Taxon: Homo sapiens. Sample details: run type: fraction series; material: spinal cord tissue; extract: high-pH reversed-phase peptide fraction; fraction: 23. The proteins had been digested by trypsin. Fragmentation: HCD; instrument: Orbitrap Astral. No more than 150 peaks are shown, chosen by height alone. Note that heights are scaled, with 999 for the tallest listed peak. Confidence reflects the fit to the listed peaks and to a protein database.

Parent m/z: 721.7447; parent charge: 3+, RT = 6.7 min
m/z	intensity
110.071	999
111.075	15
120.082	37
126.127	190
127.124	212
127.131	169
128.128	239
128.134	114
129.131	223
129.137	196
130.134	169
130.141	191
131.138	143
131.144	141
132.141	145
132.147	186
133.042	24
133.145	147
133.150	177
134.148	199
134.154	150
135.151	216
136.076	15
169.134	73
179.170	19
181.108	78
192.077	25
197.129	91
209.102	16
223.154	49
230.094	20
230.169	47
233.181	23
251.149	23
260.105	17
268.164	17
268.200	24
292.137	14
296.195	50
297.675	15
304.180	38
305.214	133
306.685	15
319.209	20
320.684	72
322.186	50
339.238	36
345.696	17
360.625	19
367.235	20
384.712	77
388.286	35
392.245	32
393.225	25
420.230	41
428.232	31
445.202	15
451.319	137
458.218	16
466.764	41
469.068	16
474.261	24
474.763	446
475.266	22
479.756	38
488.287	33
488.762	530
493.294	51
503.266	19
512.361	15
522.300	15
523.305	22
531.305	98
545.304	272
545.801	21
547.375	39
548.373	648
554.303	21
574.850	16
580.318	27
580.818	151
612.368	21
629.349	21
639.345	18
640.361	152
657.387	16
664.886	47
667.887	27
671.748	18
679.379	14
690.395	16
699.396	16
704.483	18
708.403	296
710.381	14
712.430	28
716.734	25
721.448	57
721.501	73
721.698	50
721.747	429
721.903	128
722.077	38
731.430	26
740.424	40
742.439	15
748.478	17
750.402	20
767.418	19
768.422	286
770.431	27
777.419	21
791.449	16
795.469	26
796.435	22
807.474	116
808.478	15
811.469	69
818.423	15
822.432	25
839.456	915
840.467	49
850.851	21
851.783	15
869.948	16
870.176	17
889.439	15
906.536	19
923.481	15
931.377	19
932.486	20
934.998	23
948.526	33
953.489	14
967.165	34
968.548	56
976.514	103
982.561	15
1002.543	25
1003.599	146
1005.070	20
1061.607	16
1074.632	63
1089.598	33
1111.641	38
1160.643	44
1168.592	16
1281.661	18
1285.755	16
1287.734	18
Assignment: [TMTpro]-STFQAHLAPVVC[Carbamidomethyl]PK[TMTpro] (0.99)
Mods: a TMTpro tag on the N-terminus, carbamidomethylation on C12 and a TMTpro tag on K14
Chemical formula: C86[13C]14H161N21[15N]4O25S
Calculated monoisotopic mass: 2162.2167 Da
Precursor error: -2.1 ppm
Backbone bonds with an ion: 13 of 13
Organism: Homo sapiens
Observed mass: 2162.212 Da
Identified fragments:
451.32 → y1
548.37 → y2
708.40 → y3
807.47 → y4
906.54 → y5
1003.60 → y6
1074.63 → y7
392.25 → b1
493.29 → b2
640.36 → b3
768.42 → b4
839.46 → b5
976.51 → b6
488.76 → b6²⁺
1089.60 → b7
545.30 → b7²⁺
1160.64 → b8
580.82 → b8²⁺
629.35 → b9²⁺
690.40 → y3-H2O
750.40 → b4-H2O
822.43 → b5-NH3
479.76 → b6-H2O²⁺
612.37 → a3
740.42 → a4
948.53 → a6
1061.61 → a7
721.75 → prec³⁺
169.13 → int(PV-CO)
181.11 → int(AH-CO)
197.13 → int(PV)
209.10 → int(AH)
223.15 → int(HL-CO)
251.15 → int(HL)
260.11 → int(VC[Carbamidomethyl])
268.16 → int(APV)
296.20 → int(PVV)
322.19 → int(AHL)
367.24 → int(APVV)
393.23 → int(AHLA)
110.07 → imm H
120.08 → imm F
133.04 → imm C(cam)
305.21 → tag ion
126.13 → reporter ion
127.12 → reporter ion
127.13 → reporter ion
128.13 → reporter ion
128.13 → reporter ion
129.13 → reporter ion
129.14 → reporter ion
130.13 → reporter ion
130.14 → reporter ion
131.14 → reporter ion
131.14 → reporter ion
132.14 → reporter ion
132.15 → reporter ion
133.15 → reporter ion
133.15 → reporter ion
134.15 → reporter ion
134.15 → reporter ion
135.15 → reporter ion
111.08 → imm H 13C
545.80 → b7²⁺ 13C
722.08 → prec³⁺ 13C
808.48 → y4 13C
840.47 → b5 13C